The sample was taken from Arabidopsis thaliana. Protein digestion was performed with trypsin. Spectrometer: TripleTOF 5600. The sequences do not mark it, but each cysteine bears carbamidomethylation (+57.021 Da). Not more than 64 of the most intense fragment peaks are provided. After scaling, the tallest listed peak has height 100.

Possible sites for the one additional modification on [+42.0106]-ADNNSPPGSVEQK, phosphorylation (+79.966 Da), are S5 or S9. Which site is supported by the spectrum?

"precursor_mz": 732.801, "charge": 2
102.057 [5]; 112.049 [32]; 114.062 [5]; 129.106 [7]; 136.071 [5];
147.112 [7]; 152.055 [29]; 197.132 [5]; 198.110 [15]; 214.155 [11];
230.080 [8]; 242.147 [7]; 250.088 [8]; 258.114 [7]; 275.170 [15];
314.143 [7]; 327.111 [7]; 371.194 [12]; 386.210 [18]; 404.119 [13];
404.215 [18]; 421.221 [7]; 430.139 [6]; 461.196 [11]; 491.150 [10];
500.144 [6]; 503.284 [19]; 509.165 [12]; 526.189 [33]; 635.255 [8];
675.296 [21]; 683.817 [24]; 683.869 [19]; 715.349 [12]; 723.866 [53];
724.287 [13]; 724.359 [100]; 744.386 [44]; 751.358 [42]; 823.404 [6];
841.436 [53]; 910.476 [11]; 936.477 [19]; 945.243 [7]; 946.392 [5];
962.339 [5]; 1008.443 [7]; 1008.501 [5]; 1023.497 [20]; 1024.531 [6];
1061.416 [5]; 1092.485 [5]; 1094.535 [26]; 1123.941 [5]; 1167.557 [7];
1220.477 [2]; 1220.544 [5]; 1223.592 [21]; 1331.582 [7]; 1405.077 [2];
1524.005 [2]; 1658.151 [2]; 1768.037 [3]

S5, not S9, is consistent with y8 2+ at 421.221, y7 at 744.386 and y8 at 841.436. The modified residue is S5: [+42.0106]-ADNNS[+79.9663]PPGSVEQK.

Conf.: firm, 99%
Peak annotations: y1 = 147.112, y2 = 275.170, y3 = 404.215, y4 = 503.284, y7 = 744.386, y8 = 841.436, y8 2+ = 421.221, y9 = 1008.443, b9 = 962.339, y3-H2O = 386.210, y9-H3PO4 = 910.476, b5-H3PO4 = 526.189, parent-H3PO4 2+ = 683.817, parent-NH3 2+ = 724.287